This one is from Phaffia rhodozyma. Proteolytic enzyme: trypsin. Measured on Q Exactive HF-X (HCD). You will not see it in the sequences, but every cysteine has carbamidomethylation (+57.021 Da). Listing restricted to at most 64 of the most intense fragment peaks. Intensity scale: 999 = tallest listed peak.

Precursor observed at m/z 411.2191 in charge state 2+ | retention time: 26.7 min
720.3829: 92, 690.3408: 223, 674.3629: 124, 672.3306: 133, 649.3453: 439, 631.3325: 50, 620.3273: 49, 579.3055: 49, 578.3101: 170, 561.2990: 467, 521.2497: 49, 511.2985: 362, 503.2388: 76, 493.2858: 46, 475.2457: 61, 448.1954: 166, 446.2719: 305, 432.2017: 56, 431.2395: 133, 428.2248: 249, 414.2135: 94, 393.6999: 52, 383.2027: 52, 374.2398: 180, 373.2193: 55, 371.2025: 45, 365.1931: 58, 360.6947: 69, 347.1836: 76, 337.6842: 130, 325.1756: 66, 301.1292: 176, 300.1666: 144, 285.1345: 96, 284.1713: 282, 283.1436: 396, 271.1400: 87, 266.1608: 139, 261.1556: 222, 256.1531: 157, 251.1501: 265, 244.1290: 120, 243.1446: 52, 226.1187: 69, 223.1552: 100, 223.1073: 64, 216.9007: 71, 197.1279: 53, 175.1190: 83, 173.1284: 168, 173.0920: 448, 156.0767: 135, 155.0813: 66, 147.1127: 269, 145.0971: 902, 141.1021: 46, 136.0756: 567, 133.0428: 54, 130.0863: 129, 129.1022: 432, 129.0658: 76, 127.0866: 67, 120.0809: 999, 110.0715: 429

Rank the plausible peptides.
TAAFFHK
Certainty: 0.99

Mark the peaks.
mz,ion
110.0715,H immonium
120.0809,F immonium
129.1022,y1-H2O
130.0863,y1-NH3
145.0971,a2
147.1127,y1
155.0813,b2-H2O
173.0920,b2
226.1187,b3-H2O
244.1290,b3
266.1608,y2-H2O
284.1713,y2
285.1345,internal FH
325.1756,y5(2+)
360.6947,y6(2+)
414.2135,y3-NH3
431.2395,y3
432.2017,internal FFH
503.2388,internal AFFH
578.3101,y4
649.3453,y5
720.3829,y6

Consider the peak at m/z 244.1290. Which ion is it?
At m/z 244.1290: b3, corresponding to the first 3 residues (TAA), charge 1+.

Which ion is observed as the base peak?
What appears at m/z 120.0809 is F immonium, namely the immonium ion of phenylalanine.